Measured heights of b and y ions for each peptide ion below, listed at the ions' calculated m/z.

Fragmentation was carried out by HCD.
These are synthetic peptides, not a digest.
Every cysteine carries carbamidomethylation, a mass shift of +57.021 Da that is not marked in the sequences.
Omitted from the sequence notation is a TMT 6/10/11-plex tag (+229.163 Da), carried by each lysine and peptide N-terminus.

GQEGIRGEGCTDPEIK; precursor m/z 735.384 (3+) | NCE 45
287.192; I=25 [b(1)] | 376.276; I=90 [y(1)] | 415.250; I=34 [b(2)] | 435.753; I=9 [b(6)(2+)] | 464.264; I=2 [b(7)(2+)] | 489.360; I=61 [y(2)] | 528.785; I=9 [b(8)(2+)] | 544.293; I=38 [b(3)]
601.314; I=68 [b(4)] | 618.402; I=21 [y(3)] | 637.311; I=4 [b(10)(2+)] | 687.835; I=6 [b(11)(2+)] | 714.398; I=32 [b(5)] | 715.455; I=100 [y(4)] | 745.349; I=71 [b(12)(2+)] | 793.875; I=3 [b(13)(2+)]
830.930; I=1 [y(13)(2+)] | 858.396; I=4 [b(14)(2+)] | 870.500; I=4 [b(6)] | 931.530; I=2 [y(6)] | 1056.564; I=4 [b(8)] | 1113.585; I=2 [b(9)] | 1148.582; I=2 [y(8)] | 1374.663; I=2 [b(11)]
1489.690; I=16 [b(12)] | 1715.786; I=1 [b(14)]

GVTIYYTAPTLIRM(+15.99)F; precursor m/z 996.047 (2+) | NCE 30
287.192; I=2 [b(1)] | 386.260; I=4 [b(2)] | 487.308; I=5 [b(3)] | 600.392; I=6 [b(4)] | 763.455; I=3 [b(5)] | 839.990; I=3 [b(13)(2+)] | 893.491; I=2 [y(7)] | 913.508; I=1 [b(14)(2+)]
926.518; I=2 [b(6)] | 964.528; I=100 [y(8)] | 1027.566; I=2 [b(7)] | 1065.576; I=1 [y(9)] | 1098.603; I=3 [b(8)] | 1391.703; I=2 [y(11)]

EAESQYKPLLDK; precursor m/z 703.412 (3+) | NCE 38
359.213; I=37 [b(1)] | 376.276; I=100 [y(1)] | 430.250; I=16 [b(2)] | 491.303; I=24 [y(2)] | 559.292; I=24 [b(3)] | 586.394; I=11 [y(6)(2+)] | 604.387; I=20 [y(3)] | 646.325; I=14 [b(4)]
647.856; I=57 [b(7)(2+)] | 667.926; I=8 [y(7)(2+)] | 696.382; I=4 [b(8)(2+)] | 717.471; I=8 [y(4)] | 731.955; I=4 [y(8)(2+)] | 752.924; I=11 [b(9)(2+)] | 774.383; I=23 [b(5)] | 775.471; I=4 [y(9)(2+)]
809.466; I=5 [b(10)(2+)] | 814.524; I=77 [y(5)] | 839.993; I=4 [y(10)(2+)] | 866.980; I=22 [b(11)(2+)] | 875.511; I=8 [y(11)(2+)] | 937.446; I=13 [b(6)] | 1171.781; I=2 [y(6)] | 1294.704; I=4 [b(7)]

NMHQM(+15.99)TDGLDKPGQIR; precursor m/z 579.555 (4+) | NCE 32
175.119; I=26 [y(1)] | 285.672; I=9 [y(5)(2+)] | 288.203; I=4 [y(2)] | 306.660; I=17 [b(3)(2+)] | 344.213; I=9 [b(1)] | 370.689; I=65 [b(4)(2+)] | 444.207; I=30 [b(5)(2+)] | 464.301; I=100 [y(6)(2+)]
473.283; I=4 [y(4)] | 475.254; I=39 [b(2)] | 494.731; I=4 [b(6)(2+)] | 521.814; I=17 [y(7)(2+)] | 552.244; I=9 [b(7)(2+)] | 568.636; I=9 [y(13)(3+)] | 570.336; I=26 [y(5)] | 578.356; I=9 [y(8)(2+)]
582.629; I=13 [b(11)(3+)] | 606.867; I=87 [y(9)(2+)] | 612.313; I=74 [b(3)] | 614.323; I=9 [y(14)(3+)] | 664.380; I=61 [y(10)(2+)] | 676.673; I=4 [b(14)(3+)] | 694.810; I=9 [b(10)(2+)] | 714.368; I=9 [b(15)(3+)]
714.904; I=78 [y(11)(2+)] | 740.371; I=9 [b(4)] | 788.422; I=35 [y(12)(2+)] | 852.451; I=9 [y(13)(2+)]

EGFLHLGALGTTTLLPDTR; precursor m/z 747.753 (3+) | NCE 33
175.119; I=6 [y(1)] | 276.167; I=93 [y(2)] | 359.213; I=4 [b(1)] | 407.226; I=100 [b(5)(2+)] | 408.235; I=3 [y(7)(2+)] | 463.768; I=28 [b(6)(2+)] | 488.246; I=25 [y(4)] | 492.279; I=95 [b(7)(2+)]
527.798; I=95 [b(8)(2+)] | 563.303; I=18 [b(3)] | 584.340; I=19 [b(9)(2+)] | 601.330; I=11 [y(5)] | 612.851; I=19 [b(10)(2+)] | 663.374; I=7 [b(11)(2+)] | 676.387; I=81 [b(4)] | 713.898; I=4 [b(12)(2+)]
714.414; I=12 [y(6)] | 764.422; I=5 [b(13)(2+)] | 783.436; I=3 [y(15)(2+)] | 813.446; I=20 [b(5)] | 815.462; I=18 [y(7)] | 820.964; I=7 [b(14)(2+)] | 877.506; I=5 [b(15)(2+)] | 916.510; I=19 [y(8)]
926.530; I=4 [b(6)] | 983.551; I=4 [b(7)] | 1017.557; I=14 [y(9)] | 1054.588; I=4 [b(8)] | 1074.579; I=49 [y(10)] | 1167.672; I=2 [b(9)] | 1187.663; I=19 [y(11)] | 1258.700; I=8 [y(12)]
1315.722; I=28 [y(13)] | 1428.806; I=7 [y(14)]

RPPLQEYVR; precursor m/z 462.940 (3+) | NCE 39
175.119; I=83 [y(1)] | 193.639; I=7 [b(1)(2+)] | 219.129; I=1 [y(3)(2+)] | 242.166; I=2 [b(2)(2+)] | 274.187; I=9 [y(2)] | 290.692; I=4 [b(3)(2+)] | 347.234; I=9 [b(4)(2+)] | 386.271; I=7 [b(1)]
411.263; I=27 [b(5)(2+)] | 437.251; I=29 [y(3)] | 452.748; I=4 [y(7)(2+)] | 475.785; I=100 [b(6)(2+)] | 501.274; I=16 [y(8)(2+)] | 557.316; I=45 [b(7)(2+)] | 566.293; I=27 [y(4)] | 606.851; I=11 [b(8)(2+)]
694.352; I=28 [y(5)] | 807.436; I=6 [y(6)] | 821.519; I=1 [b(5)] | 904.489; I=5 [y(7)] | 950.562; I=5 [b(6)] | 1001.541; I=11 [y(8)] | 1113.625; I=2 [b(7)]

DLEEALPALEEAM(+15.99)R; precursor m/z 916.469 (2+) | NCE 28
175.119; I=19 [y(1)] | 345.197; I=43 [b(1)] | 393.191; I=17 [y(3)] | 522.234; I=14 [y(4)] | 587.324; I=30 [b(3)] | 651.277; I=3 [y(5)] | 716.366; I=33 [b(4)] | 764.361; I=2 [y(6)]
787.404; I=46 [b(5)] | 900.488; I=100 [b(6)] | 932.451; I=45 [y(8)] | 997.540; I=2 [b(7)] | 1045.535; I=7 [y(9)] | 1068.578; I=7 [b(8)] | 1116.572; I=7 [y(10)] | 1181.661; I=9 [b(9)]
1245.614; I=6 [y(11)] | 1310.704; I=7 [b(10)] | 1374.657; I=3 [y(12)] | 1439.747; I=4 [b(11)] | 1487.741; I=3 [y(13)]

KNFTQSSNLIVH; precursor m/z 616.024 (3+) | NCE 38
156.077; I=77 [y(1)] | 255.145; I=15 [y(2)] | 351.239; I=2 [b(2)(2+)] | 368.229; I=1 [y(3)] | 424.773; I=4 [b(3)(2+)] | 475.297; I=8 [b(4)(2+)] | 539.326; I=15 [b(5)(2+)] | 582.843; I=18 [b(6)(2+)]
587.428; I=2 [b(1)] | 626.359; I=28 [b(7)(2+)] | 683.380; I=100 [b(8)(2+)] | 739.922; I=20 [b(9)(2+)] | 796.464; I=2 [b(10)(2+)] | 949.587; I=1 [b(4)] | 1077.646; I=1 [b(5)] | 1251.710; I=1 [b(7)]
1365.753; I=2 [b(8)]

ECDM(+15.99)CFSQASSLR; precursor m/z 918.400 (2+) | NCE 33
175.119; I=35 [y(1)] | 288.203; I=7 [y(2)] | 359.213; I=39 [b(1)] | 375.235; I=7 [y(3)] | 462.267; I=9 [y(4)] | 519.243; I=11 [b(2)] | 533.304; I=10 [y(5)] | 634.270; I=100 [b(3)]
661.363; I=5 [y(6)] | 748.395; I=13 [y(7)] | 895.463; I=14 [y(8)] | 941.336; I=8 [b(5)] | 1055.494; I=11 [y(9)] | 1202.529; I=12 [y(10)]

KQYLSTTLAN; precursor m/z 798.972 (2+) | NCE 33
133.061; I=8 [y(1)] | 204.098; I=8 [y(2)] | 317.182; I=2 [y(3)] | 539.837; I=21 [b(5)(2+)] | 587.428; I=5 [b(1)] | 590.361; I=39 [b(6)(2+)] | 640.884; I=100 [b(7)(2+)] | 697.426; I=46 [b(8)(2+)]
715.487; I=3 [b(2)] | 732.945; I=33 [b(9)(2+)] | 878.550; I=3 [b(3)] | 991.634; I=5 [b(4)] | 1078.666; I=3 [b(5)] | 1179.714; I=3 [b(6)] | 1280.761; I=3 [b(7)]

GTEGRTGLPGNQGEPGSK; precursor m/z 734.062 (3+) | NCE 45
287.192; I=9 [b(1)] | 309.195; I=7 [y(4)(2+)] | 365.706; I=5 [b(5)(2+)] | 376.276; I=21 [y(1)] | 388.239; I=9 [b(2)] | 402.227; I=5 [y(6)(2+)] | 416.230; I=1 [b(6)(2+)] | 444.740; I=6 [b(7)(2+)]
501.283; I=3 [b(8)(2+)] | 517.282; I=18 [b(3)] | 520.329; I=32 [y(3)] | 549.809; I=2 [b(9)(2+)] | 574.303; I=9 [b(4)] | 578.320; I=3 [b(10)(2+)] | 617.382; I=100 [y(4)] | 635.341; I=7 [b(11)(2+)]
685.367; I=16 [y(12)(2+)] | 699.370; I=4 [b(12)(2+)] | 727.881; I=7 [b(13)(2+)] | 730.405; I=3 [b(5)] | 746.425; I=4 [y(5)] | 792.402; I=6 [b(14)(2+)] | 803.446; I=15 [y(6)] | 831.452; I=1 [b(6)]
842.452; I=2 [y(15)(2+)] | 888.474; I=6 [b(7)] | 1001.558; I=6 [b(8)] | 1102.569; I=1 [y(9)] | 1155.632; I=2 [b(10)] | 1199.622; I=6 [y(10)] | 1269.675; I=6 [b(11)] | 1369.727; I=4 [y(12)]
1454.755; I=1 [b(13)] | 1583.797; I=3 [b(14)]

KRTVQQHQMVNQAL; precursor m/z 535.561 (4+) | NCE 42
132.102; I=14 [y(1)] | 203.139; I=4 [y(2)] | 294.218; I=1 [b(1)(2+)] | 400.592; I=11 [b(6)(3+)] | 446.279; I=49 [b(7)(3+)] | 488.965; I=100 [b(8)(3+)] | 532.645; I=17 [b(9)(3+)] | 536.356; I=6 [b(5)(2+)]
565.668; I=4 [b(10)(3+)] | 600.385; I=37 [b(6)(2+)] | 603.682; I=7 [b(11)(3+)] | 668.914; I=58 [b(7)(2+)] | 732.944; I=16 [b(8)(2+)] | 798.464; I=7 [b(9)(2+)] | 847.998; I=2 [b(10)(2+)] | 905.020; I=3 [b(11)(2+)]

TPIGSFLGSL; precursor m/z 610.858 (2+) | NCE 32
132.102; I=18 [y(1)] | 219.134; I=23 [y(2)] | 276.155; I=7 [y(3)] | 331.218; I=12 [b(1)] | 389.239; I=5 [y(4)] | 541.355; I=14 [b(3)] | 598.376; I=12 [b(4)] | 685.408; I=52 [b(5)]
832.477; I=100 [b(6)] | 945.561; I=35 [b(7)] | 1002.582; I=19 [b(8)] | 1089.614; I=3 [b(9)]

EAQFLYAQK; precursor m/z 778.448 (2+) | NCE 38
359.213; I=86 [b(1)] | 376.276; I=88 [y(1)] | 430.250; I=56 [b(2)] | 504.334; I=44 [y(2)] | 558.308; I=100 [b(3)] | 575.371; I=64 [y(3)] | 705.377; I=81 [b(4)] | 738.435; I=64 [y(4)]
818.461; I=64 [b(5)] | 851.519; I=28 [y(5)] | 981.524; I=47 [b(6)] | 998.587; I=28 [y(6)] | 1052.561; I=23 [b(7)] | 1126.646; I=9 [y(7)] | 1180.620; I=12 [b(8)] | 1197.683; I=16 [y(8)]